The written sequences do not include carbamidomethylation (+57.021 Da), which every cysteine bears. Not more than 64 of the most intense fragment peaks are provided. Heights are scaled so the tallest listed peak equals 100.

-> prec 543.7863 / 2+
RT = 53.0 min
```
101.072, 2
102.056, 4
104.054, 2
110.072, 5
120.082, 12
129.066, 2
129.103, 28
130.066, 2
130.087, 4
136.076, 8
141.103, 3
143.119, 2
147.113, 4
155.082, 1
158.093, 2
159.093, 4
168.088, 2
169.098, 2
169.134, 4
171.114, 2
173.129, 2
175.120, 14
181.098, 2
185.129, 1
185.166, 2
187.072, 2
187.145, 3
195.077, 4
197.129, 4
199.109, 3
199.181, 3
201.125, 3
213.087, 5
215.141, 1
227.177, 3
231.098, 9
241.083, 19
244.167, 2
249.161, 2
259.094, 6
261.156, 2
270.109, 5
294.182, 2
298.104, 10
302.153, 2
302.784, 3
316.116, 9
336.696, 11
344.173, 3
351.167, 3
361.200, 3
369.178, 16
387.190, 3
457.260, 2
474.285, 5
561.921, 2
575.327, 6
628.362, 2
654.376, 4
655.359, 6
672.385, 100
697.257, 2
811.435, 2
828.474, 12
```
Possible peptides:
1) EEGVPTLWR: very strong
Mods: none | Chemical formula: C49H75N13O15 | Mass error: +6.9 ppm | Bonds covered: 7 of 8
Peak annotations:
102.056: a(1)
158.093: y(1)-NH3
159.093: imm(W)
169.134: VP-CO internal
171.114: PT-CO internal
175.120: y(1)
181.098: PT-H2O internal
187.072: EG internal
187.145: TL-CO internal
197.129: VP internal
199.109: PT internal
215.141: TL internal
231.098: a(2)
241.083: b(2)-H2O
259.094: b(2)
298.104: b(3)-H2O
316.116: b(3)
336.696: y(5)++
344.173: y(2)-NH3
361.200: y(2)
457.260: y(3)-NH3
474.285: y(3)
575.327: y(4)
654.376: y(5)-H2O
655.359: y(5)-NH3
672.385: y(5)
828.474: y(7)

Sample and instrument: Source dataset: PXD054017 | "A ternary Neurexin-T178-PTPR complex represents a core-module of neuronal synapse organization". Species in the dataset: Mus musculus and Rattus norvegicus. enzyme=trypsin. The data were collected using HCD fragmentation.